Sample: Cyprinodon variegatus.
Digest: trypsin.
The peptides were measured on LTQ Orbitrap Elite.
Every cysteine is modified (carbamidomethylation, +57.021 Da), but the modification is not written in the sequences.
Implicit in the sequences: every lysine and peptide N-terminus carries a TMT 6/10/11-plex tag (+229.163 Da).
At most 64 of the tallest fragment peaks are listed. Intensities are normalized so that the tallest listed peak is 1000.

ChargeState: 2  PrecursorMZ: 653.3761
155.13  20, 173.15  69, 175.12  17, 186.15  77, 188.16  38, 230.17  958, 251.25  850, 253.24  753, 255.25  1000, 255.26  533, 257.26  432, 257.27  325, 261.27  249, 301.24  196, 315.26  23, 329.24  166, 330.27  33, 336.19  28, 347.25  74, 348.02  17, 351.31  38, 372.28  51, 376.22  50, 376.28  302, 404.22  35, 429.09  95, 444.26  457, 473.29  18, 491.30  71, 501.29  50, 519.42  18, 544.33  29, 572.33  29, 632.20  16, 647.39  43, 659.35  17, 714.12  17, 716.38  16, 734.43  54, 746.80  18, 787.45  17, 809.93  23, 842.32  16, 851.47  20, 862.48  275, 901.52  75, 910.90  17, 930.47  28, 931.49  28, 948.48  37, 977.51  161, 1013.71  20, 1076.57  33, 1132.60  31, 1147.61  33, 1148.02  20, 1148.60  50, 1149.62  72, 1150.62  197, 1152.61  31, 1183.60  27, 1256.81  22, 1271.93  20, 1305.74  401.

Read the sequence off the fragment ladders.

A neutral mass of 1304.738 Da follows from the precursor at m/z 653.3761 with charge 2+.

y ions: C-terminus first, starting mass water plus a proton (19.018):
y1 376.28: +357.26 = K(+229.16)
y2 491.30: +115.02 = D
y? 647.39: +156.09 = perhaps R, or G + V (order unknown)
y? 734.43: +87.04 = S
y? 862.48: +128.05 = perhaps Q, or A + G (order unknown)
y? 977.51: +115.03 = a mass that would fit D
Beyond the last y ion, up to the whole peptide (MH+): 328.23 = V with the terminal +229.16

Take a proton (1.007) as the start and read the b series from the N-terminus:
b1 329.24: +328.23 = V with the terminal +229.16
b2 444.26: +115.02 = a mass that would fit D
b3 501.29: +57.03 = G
b4 572.33: +71.04 = A
b5 659.35: +87.02 = S
b6 716.38: +57.03 = G
b8 930.47: +214.09 = perhaps D + V (order unknown)
Gap between the last b ion and the whole peptide (MH+, less water): 357.26 = K(+229.16)

The complement of y 491.30 lies 99.07 from b 716.38: V

Reading, N- to C-terminus: V{115.02}GASGVDK (unresolved stretches are given as masses).

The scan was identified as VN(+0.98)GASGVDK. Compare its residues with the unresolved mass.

115.02: N(+0.98), 115.027 by calculation
Its calculated mass is 1304.734 Da, and the precursor gives 1304.738.

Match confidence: high, 99%
Fragment ions: 230.17 [tag ion], 301.24 [a1], 329.24 [b1], 376.28 [y1], 444.26 [b2], 473.29 [a3], 491.30 [y2], 501.29 [b3], 544.33 [a4], 572.33 [b4], 647.39 [y4], 659.35 [b5], 716.38 [b6], 734.43 [y5], 787.45 [y6-H2O], 862.48 [y7], 930.47 [b8], 977.51 [y8], 1305.74 [p]